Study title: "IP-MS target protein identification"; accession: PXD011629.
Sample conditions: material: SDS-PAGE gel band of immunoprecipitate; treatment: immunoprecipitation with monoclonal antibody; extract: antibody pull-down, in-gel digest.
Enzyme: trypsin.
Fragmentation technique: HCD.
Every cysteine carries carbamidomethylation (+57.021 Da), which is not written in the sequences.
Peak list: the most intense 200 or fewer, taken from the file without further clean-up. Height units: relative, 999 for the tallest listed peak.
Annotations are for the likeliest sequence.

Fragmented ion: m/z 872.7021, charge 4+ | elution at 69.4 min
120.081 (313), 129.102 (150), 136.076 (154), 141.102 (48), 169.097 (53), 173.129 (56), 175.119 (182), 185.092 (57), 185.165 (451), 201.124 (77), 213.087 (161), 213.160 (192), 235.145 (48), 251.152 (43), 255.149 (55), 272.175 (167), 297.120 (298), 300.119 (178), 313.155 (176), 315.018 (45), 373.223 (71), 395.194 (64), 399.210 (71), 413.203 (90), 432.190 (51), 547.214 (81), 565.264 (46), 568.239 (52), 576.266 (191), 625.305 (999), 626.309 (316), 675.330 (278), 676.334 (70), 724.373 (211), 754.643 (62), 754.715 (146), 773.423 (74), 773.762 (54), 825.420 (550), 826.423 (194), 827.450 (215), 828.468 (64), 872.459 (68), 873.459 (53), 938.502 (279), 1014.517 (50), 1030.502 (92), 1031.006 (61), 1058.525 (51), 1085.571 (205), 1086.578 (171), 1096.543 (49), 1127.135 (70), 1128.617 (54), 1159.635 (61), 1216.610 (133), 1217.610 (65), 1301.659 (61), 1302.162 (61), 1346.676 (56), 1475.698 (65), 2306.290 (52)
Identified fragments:
- 625.31: y5
- 825.42: y7
- 185.17: a2
- 626.31: y5 13C
- 120.08: imm. F
- 938.50: y8
- 675.33: int. PDSLYV
- 724.37: y6
- 1085.57: y9
- 826.42: y7 13C
- 213.16: b2
- 576.27: int. PDSLY
- 175.12: y1
- 300.12: int. PDS
- 313.16: y5^2
- 1086.58: y9 13C
- 213.09: int. PD
- 136.08: imm. Y
- 1216.61: y10
- 413.20: int. PDSL
- 201.12: int. SL
- 399.21: y3
- 373.22: int. PFK
- 676.33: int. PDSLYV 13C
- 1217.61: y10 13C
- 185.09: int. PS
- 173.13: int. SL-CO
Interpretation: LVPDSLYVPFKEPSQSLLEEMFLTVPESHR
Reliability: good
Next best: n/a
Modified residues: none
Elemental formula: C160H247N37O48S
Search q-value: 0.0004
Source protein: Cerebellar degeneration-related protein 2 (CDR2, Q01850)
Position in protein: 274-303
Species: Homo sapiens